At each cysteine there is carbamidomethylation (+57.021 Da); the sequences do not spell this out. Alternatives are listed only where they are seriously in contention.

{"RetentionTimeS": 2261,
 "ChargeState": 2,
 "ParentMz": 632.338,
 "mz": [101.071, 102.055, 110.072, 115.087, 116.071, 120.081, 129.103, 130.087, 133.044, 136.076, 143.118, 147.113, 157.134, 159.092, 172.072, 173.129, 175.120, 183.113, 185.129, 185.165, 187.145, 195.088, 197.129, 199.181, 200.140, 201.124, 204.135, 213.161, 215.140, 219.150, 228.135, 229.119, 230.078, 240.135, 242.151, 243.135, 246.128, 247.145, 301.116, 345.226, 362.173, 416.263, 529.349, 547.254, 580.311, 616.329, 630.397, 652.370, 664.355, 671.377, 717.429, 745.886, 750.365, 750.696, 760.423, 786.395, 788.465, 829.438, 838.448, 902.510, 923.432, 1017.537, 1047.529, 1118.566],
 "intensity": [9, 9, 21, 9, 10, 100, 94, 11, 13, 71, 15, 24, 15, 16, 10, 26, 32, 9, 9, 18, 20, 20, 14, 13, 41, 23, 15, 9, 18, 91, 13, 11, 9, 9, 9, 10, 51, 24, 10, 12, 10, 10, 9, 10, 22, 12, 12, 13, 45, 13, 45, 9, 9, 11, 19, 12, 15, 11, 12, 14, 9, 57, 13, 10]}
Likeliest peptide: FVDNASTLAGIR
Certainty: 99%
Theoretical neutral mass: 1262.6619 Da | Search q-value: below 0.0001 | Observed mass: 1262.661 Da
Fragment ions:
120.08: Imm-F
219.15: a2
1017.54: y10
717.43: y7
175.12: y1
247.15: b2
788.47: y8
902.51: y9
630.40: y6
345.23: y3
301.12: internal-DNA
362.17: b3
416.26: y4
547.25: b5
242.15: internal-LAG
529.35: y5

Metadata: Experimental condition: organism: mouse cecal microbiota; treatment: 100% U-13C glucose labelling; medium: deoxygenated M9 medium with 0.3 g/L sodium thioglycolate; setting: anaerobic incubation. The proteins had been digested by trypsin. Instrument used: Orbitrap Fusion Lumos. Fragmentation used: HCD.